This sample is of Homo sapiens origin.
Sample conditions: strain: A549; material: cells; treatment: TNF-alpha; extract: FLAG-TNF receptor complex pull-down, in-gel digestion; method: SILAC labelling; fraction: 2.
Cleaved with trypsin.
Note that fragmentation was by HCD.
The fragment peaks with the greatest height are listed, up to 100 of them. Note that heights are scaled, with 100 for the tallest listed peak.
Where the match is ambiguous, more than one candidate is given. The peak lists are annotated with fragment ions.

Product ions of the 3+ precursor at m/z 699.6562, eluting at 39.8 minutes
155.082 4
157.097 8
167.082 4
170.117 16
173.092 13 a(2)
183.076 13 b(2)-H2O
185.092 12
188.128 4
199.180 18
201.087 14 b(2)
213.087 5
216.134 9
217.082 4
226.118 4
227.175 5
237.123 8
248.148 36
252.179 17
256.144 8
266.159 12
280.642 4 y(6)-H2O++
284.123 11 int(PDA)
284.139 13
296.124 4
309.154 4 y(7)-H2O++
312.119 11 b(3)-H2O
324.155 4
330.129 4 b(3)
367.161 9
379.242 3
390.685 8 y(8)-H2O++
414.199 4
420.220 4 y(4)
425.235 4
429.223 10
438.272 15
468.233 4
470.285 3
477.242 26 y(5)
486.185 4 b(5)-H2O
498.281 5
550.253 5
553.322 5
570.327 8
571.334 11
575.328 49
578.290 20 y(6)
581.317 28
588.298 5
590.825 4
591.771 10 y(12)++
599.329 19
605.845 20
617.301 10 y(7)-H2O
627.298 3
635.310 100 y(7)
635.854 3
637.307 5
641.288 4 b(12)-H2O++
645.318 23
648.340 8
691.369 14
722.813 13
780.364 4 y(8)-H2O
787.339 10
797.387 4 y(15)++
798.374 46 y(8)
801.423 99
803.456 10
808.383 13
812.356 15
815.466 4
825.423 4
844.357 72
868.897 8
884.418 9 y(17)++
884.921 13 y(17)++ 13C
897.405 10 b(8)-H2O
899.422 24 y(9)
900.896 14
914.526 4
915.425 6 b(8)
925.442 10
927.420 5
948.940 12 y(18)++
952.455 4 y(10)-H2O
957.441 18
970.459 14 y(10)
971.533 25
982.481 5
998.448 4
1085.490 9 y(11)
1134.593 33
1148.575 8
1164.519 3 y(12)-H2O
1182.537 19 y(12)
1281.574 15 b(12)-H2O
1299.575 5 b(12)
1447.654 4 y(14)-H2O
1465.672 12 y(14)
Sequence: [+42.0106]-ASESSKPWPDATYGTGSASR
Confidence in the match: 99%
Precursor mass error: +1.0 ppm; Source protein: Thyroid hormone receptor-associated protein 3 (THRAP3, Q9Y2W1); Taxon: Homo sapiens